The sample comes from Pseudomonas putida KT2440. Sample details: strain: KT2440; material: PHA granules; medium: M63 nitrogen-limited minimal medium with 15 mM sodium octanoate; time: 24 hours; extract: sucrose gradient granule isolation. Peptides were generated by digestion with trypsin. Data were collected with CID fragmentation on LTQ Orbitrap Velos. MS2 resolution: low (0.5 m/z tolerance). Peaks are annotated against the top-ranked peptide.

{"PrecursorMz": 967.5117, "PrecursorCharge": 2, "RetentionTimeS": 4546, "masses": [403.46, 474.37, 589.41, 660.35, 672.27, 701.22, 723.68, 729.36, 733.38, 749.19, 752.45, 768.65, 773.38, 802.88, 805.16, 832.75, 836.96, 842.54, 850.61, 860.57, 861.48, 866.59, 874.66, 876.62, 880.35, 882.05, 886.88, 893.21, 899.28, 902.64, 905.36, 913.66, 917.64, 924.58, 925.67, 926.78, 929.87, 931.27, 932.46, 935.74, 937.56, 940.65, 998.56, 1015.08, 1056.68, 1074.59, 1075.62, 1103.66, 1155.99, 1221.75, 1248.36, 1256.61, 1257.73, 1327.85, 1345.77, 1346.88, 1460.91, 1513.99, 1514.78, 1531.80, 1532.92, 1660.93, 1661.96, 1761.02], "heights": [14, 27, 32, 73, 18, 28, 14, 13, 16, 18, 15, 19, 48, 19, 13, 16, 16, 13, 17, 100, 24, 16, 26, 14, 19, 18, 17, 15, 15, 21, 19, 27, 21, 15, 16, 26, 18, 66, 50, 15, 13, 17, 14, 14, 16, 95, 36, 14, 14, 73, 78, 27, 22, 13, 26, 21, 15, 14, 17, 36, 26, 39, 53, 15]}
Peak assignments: y3 +EVR 403.46; y4 +A 474.37; y5 +D 589.41; y6 +A 660.35; y7 +I 773.38; y10 +ITS 1074.59; y11 +F 1221.75; y16²⁺ 874.66; b13 1345.77; b14 +D 1460.91; b15 +A 1531.80; b16 +E 1660.93; b12-H2O 1256.61; b13-H2O 1327.85; b15-H2O 1513.99; b15-NH3 1514.78; b8-H2O or y8-H2O 842.54; y8 or b8 860.57; b10-H2O or y10-H2O 1056.68; y10+i 1075.62; b13+i 1346.88; b15+i 1532.92
Best candidate: DALLTAQFITSIADAEVR [99%]
Monoisotopic mass: 1933.0157 Da
Precursor mass error: -3.5 ppm
Bond coverage: 9 of 17
Protein: histidine kinase (PP_3421, Q88HD9)
Neutral mass: 1933.009 Da
Order not shown by the fragments: D1-A2, L3-Q7, I9-S11, V17-R18